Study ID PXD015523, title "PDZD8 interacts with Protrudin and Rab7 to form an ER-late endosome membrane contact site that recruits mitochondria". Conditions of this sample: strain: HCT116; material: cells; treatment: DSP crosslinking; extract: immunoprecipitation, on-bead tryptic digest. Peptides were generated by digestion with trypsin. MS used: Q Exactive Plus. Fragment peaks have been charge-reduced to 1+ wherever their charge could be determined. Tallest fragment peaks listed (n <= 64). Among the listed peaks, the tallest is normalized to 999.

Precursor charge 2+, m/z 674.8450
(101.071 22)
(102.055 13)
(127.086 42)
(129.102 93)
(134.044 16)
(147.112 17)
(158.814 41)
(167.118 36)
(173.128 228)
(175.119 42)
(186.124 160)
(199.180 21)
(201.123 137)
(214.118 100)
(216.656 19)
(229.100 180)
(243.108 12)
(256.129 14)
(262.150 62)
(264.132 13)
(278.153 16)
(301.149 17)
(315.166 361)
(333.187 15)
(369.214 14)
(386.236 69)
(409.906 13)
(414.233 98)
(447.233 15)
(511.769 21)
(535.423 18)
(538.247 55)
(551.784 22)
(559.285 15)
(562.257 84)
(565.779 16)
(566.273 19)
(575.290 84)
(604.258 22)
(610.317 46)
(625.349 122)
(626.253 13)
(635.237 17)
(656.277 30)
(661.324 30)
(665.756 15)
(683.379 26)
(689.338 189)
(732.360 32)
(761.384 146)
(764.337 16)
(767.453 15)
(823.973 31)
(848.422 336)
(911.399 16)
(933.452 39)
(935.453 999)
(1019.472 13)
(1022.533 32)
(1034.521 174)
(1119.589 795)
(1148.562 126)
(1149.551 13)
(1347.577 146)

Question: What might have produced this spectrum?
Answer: SLNVSSSVNQASR
P(correct): 0.99

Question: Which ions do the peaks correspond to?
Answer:
  101.071 imm Q
  173.128 a2+
  175.119 y1+
  186.124 internal-NV-CO
  201.123 b2+
  214.118 internal-NV
  243.108 internal-NQ
  262.150 y2+
  301.149 internal-NVS
  315.166 b3+
  333.187 y3+
  386.236 a4+
  414.233 b4+
  565.779 y11-H2O++
  566.273 y11-NH3++
  575.290 y5+
  761.384 y7+
  848.422 y8+
  935.453 y9+
  1034.521 y10+
  1148.562 y11+

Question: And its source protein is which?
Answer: E3 ubiquitin-protein ligase HERC2 (HERC2, O95714), residues 2788 to 2800.

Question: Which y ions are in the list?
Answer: y1, y2, y3, y5, y7, y8, y9, y10 and y11.

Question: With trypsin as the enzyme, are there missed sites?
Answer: No missed sites.

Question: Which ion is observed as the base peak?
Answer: Peak at m/z 935.453, assigned y9+: the last 9 residues (SSSVNQASR), charge 1+.